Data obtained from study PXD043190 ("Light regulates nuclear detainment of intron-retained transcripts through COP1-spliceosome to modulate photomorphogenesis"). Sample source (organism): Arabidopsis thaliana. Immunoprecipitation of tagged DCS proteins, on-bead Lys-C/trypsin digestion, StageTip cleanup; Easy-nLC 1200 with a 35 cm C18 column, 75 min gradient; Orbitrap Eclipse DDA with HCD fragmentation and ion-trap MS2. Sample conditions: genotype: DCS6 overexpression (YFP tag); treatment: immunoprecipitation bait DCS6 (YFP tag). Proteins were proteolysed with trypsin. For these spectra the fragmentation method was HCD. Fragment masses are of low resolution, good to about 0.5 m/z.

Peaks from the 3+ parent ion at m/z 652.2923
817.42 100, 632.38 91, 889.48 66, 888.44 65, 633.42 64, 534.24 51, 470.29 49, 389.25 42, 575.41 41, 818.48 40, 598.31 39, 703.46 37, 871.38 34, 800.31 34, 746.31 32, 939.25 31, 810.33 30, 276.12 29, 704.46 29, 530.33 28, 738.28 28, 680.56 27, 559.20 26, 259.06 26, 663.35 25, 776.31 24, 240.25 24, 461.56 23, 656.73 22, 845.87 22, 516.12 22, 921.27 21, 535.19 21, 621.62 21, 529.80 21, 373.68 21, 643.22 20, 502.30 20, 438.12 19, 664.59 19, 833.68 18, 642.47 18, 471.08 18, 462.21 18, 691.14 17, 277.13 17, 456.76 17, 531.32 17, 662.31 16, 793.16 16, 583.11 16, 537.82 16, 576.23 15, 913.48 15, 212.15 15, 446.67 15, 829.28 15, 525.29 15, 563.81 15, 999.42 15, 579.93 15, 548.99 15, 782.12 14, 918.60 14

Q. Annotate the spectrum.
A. {"276.12": "b2 or y2", "389.25": "y3", "470.29": "b7++", "525.29": "b8-H2O++", "534.24": "b4 or b8++", "575.41": "y4", "576.23": "y4 13C", "632.38": "y5", "662.31": "b11++", "663.35": "b5", "703.46": "y6", "776.31": "y13++", "810.33": "b6", "817.42": "y7", "818.48": "y7 13C", "888.44": "y8", "939.25": "b7"}

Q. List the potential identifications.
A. KM[+15.9949]EEEM[+15.9949]EQANAGWLTR
Confidence: 99%

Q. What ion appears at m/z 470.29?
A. m/z 470.29 represents b7++, namely the first 7 residues (KMEEEME), charge 2+.

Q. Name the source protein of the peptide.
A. Plant intracellular Ras-group-related LRR protein 9 (PIRL9, Q8VYG9), residues 454 to 469 (not unique: other genes encoding it, 3).

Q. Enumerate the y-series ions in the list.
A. y3, y4, y5, y6, y7, y8 and y13.

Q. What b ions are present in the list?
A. b5, b6, b7 and b11.